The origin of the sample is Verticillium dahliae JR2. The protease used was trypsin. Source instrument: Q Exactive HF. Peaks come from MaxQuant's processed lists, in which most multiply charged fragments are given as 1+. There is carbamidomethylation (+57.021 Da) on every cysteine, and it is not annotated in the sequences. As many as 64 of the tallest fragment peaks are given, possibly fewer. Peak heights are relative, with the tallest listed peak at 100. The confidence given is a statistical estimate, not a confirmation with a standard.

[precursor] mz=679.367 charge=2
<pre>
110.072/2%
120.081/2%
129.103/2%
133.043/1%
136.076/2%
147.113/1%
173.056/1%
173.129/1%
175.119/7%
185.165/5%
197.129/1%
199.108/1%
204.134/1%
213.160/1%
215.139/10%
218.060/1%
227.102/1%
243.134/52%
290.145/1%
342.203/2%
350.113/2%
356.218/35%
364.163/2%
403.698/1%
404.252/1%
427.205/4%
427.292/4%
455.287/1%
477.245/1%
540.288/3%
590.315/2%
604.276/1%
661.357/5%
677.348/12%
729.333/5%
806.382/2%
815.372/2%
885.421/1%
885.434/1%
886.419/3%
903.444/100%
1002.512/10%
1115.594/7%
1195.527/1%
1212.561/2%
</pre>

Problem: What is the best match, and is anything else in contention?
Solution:
#1 LELVPEHIHDR (99%)

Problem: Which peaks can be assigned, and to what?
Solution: 110.072 -> Imm-H, 175.119 -> y1, 185.165 -> internal-LV-CO, 197.129 -> internal-VP, 199.108 -> internal-PE-CO, 213.160 -> internal-LV, 215.139 -> a2, 227.102 -> internal-PE, 243.134 -> b2, 290.145 -> y2, 342.203 -> internal-ELV, 356.218 -> b3, 364.163 -> internal-PEH, 403.698 -> y6^2, 427.205 -> y3, 427.292 -> a4, 455.287 -> b4, 477.245 -> internal-PEHI, 540.288 -> y4, 677.348 -> y5, 729.333 -> internal-PEHIHD, 885.434 -> y7-H2O, 886.419 -> y7-NH3, 903.444 -> y7, 1002.512 -> y8, 1115.594 -> y9